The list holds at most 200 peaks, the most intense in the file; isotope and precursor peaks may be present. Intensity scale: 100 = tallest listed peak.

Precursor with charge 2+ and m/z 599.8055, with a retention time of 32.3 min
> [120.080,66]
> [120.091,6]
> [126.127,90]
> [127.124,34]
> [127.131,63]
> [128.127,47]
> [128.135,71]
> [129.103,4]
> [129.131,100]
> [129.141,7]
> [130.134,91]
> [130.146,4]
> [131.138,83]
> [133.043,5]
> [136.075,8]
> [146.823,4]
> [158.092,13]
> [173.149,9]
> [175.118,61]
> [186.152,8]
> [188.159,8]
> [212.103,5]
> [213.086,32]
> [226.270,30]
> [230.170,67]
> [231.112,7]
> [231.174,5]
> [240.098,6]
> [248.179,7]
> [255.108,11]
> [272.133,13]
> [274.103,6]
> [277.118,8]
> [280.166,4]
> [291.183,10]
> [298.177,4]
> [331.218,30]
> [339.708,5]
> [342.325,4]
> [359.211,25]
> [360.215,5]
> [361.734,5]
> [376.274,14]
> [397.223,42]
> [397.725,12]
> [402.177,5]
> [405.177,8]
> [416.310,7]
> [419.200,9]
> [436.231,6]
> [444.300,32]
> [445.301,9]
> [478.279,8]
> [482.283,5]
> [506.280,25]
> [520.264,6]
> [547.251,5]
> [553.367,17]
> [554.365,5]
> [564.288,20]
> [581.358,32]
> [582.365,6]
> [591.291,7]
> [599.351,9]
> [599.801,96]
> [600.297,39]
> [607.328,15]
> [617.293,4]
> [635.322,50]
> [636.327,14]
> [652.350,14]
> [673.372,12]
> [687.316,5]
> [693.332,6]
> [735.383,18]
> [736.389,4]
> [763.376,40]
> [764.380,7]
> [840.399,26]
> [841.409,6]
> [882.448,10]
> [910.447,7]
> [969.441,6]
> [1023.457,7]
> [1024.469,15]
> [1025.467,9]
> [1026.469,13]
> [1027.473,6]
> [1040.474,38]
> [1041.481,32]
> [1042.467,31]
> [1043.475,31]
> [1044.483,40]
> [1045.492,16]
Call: [+229.1629]-EFEQFNR [0.99]
Formula: C51[13C]4H80N13[15N]O16 | Monoisotopic mass: 1197.5981 Da | Intensity explained: 66% | Bond coverage: 6 of 6 | Residues the ladder does not order: none
Matched peaks:
129.131 → tag reporter
599.801 → precursor²⁺
130.134 → tag reporter
126.127 → tag reporter
131.138 → tag reporter
128.135 → tag reporter
230.170 → cleaved tag
120.080 → imm F
127.131 → tag reporter
175.118 → y1
635.322 → b3
128.127 → tag reporter
763.376 → b4
600.297 → precursor²⁺+i
127.124 → tag reporter
331.218 → a1
840.399 → y6
359.211 → b1
506.280 → b2
564.288 → y4
735.383 → a4
607.328 → a3
636.327 → b3+i
158.092 → y1-NH3
272.133 → y2-NH3
882.448 → a5
419.200 → y3-NH3
478.279 → a2
405.177 → internal FEQ
591.291 → precursor-NH3²⁺
764.380 → b4+i
129.141 → tag reporter
910.447 → b5
841.409 → y6+i
693.332 → y5
436.231 → y3
360.215 → b1+i
231.174 → cleaved tag+i
130.146 → tag reporter
736.389 → a4+i

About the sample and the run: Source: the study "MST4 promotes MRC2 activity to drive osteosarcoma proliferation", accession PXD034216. Species: Homo sapiens. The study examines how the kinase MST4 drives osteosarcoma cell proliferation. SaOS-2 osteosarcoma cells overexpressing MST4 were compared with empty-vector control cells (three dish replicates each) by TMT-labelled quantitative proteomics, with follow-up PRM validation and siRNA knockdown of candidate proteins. Recorded for this sample: strain: SaOS-2; material: osteosarcoma cells; tmt mix: MST4 overexpression and empty vector control, three replicates each. Enzyme used for proteolysis: trypsin. Spectra were acquired by HCD fragmentation; the instrument was Orbitrap Fusion.